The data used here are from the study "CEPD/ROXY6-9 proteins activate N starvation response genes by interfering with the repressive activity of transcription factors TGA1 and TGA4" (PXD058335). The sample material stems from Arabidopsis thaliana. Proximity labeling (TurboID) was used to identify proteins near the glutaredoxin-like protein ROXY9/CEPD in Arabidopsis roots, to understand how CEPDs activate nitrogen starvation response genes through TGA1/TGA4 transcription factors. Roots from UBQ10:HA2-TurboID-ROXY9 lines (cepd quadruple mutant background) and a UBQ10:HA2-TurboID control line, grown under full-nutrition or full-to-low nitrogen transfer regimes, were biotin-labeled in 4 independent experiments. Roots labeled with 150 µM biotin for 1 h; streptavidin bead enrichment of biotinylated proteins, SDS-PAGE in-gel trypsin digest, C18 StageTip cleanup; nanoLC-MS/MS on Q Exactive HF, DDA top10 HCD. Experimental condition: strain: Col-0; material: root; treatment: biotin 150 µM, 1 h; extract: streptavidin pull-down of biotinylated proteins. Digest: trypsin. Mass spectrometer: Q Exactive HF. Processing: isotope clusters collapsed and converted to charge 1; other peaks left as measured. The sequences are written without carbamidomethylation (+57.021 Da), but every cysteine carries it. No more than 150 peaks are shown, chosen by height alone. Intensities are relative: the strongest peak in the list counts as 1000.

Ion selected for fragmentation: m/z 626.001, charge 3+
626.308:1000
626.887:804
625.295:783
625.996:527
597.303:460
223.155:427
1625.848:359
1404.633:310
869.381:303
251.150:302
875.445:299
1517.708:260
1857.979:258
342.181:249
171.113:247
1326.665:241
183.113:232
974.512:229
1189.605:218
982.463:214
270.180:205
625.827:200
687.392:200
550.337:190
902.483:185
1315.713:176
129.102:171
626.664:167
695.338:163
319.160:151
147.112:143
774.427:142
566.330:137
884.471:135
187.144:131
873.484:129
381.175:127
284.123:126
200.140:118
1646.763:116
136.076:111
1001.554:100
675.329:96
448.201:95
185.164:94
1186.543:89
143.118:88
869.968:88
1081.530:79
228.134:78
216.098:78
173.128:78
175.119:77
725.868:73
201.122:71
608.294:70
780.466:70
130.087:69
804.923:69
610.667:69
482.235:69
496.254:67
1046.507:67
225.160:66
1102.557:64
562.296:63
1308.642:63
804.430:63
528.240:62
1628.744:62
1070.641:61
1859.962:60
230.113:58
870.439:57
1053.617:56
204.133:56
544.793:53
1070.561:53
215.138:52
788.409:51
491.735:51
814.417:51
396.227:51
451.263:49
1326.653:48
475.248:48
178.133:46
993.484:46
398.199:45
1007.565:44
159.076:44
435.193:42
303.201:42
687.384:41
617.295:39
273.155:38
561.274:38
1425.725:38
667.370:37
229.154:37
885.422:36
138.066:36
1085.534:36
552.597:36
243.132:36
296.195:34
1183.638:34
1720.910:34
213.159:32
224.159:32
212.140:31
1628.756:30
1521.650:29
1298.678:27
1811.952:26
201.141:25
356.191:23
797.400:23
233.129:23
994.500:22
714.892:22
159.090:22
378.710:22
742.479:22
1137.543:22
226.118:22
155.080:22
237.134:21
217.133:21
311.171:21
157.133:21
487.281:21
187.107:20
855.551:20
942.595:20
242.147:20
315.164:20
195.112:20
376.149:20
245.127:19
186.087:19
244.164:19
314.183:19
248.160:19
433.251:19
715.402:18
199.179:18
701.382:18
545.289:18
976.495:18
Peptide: HISLVHSQVSLNIEGS(+27.99)K, 85%
Modified residues: formylation on S16
Calculated monoisotopic mass: 1874.9850 Da
Bonds covered: 14 of 16
Precursor neutral mass: 1874.981 Da
Order not shown by the fragments: S3-L4, G15-S16
Explained peaks: 129.102 (y1-H2O) | 130.087 (y1-NH3) | 147.112 (y1) | 217.133 (b4-H2O++) | 223.155 (a2) | 224.159 (a2 iso1) | 251.150 (b2) | 315.164 (internal SQV) | 319.160 (y3) | 378.710 (b7-H2O++) | 433.251 (b4-H2O) | 448.201 (y4) | 451.263 (b4) | 544.793 (b10++) | 550.337 (b5) | 625.996 (precursor+++) | 675.329 (y6) | 687.392 (b6) | 714.892 (b13++) | 774.427 (b7) | 788.409 (y7) | 804.430 (y15-H2O++) | 804.923 (y15-NH3++) | 869.968 (y16++) | 875.445 (y8) | 884.471 (b8-H2O) | 902.483 (b8) | 974.512 (y9) | 1001.554 (b9) | 1070.561 (b10-H2O) | 1085.534 (y10-NH3) | 1102.557 (y10) | 1189.605 (y11) | 1298.678 (b12-NH3) | 1308.642 (y12-H2O) | 1315.713 (b12) | 1326.665 (y12) | 1425.725 (y13) | 1625.848 (y15) | 1720.910 (y16-H2O)